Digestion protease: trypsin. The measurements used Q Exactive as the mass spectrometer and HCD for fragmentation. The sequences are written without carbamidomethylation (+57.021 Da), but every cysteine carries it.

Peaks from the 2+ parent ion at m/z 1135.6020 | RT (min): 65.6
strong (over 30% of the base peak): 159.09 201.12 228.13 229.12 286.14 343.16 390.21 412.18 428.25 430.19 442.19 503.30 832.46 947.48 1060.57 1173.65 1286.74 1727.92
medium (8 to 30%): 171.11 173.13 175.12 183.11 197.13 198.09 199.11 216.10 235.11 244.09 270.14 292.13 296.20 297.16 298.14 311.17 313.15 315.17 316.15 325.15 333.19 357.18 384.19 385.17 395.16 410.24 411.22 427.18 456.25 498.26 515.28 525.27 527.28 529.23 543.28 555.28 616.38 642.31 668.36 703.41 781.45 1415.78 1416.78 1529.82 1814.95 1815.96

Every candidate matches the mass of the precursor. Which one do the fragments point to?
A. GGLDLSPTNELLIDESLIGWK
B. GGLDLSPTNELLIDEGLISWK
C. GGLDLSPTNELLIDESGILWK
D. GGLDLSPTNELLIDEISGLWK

Candidate A, GGLDLSPTNELLIDESLIGWK. The counts of b and y ions that match are 18 for A, 15 for B, 16 for C and 16 for D.

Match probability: 99%
Fragment annotation:
* 159.09 = imm(W)
* 171.11 = internal-GL
* 173.13 = internal-LS-28
* 183.11 = internal-LS-18
* 198.09 = internal-TN-18
* 199.11 = internal-PT
* 201.12 = internal-LS
* 216.10 = internal-TN
* 228.13 = b3
* 229.12 = internal-LD
* 244.09 = internal-NE
* 286.14 = internal-GLD
* 298.14 = internal-DLS-18
* 313.15 = internal-PTN
* 315.17 = a4
* 316.15 = internal-DLS
* 325.15 = b4-18
* 333.19 = y2
* 343.16 = b4
* 357.18 = internal-NEL
* 390.21 = y3
* 428.25 = a5
* 442.19 = internal-PTNE
* 456.25 = b5
* 503.30 = y4
* 515.28 = a6
* 525.27 = b6-18
* 543.28 = b6
* 555.28 = internal-PTNEL
* 616.38 = y5
* 668.36 = internal-PTNELL
* 703.41 = y6
* 832.46 = y7
* 947.48 = y8
* 1060.57 = y9
* 1173.65 = y10
* 1286.74 = y11
* 1415.78 = y12
* 1416.78 = y12 iso1
* 1529.82 = y13
* 1727.92 = y15
* 1814.95 = y16
* 1815.96 = y16 iso1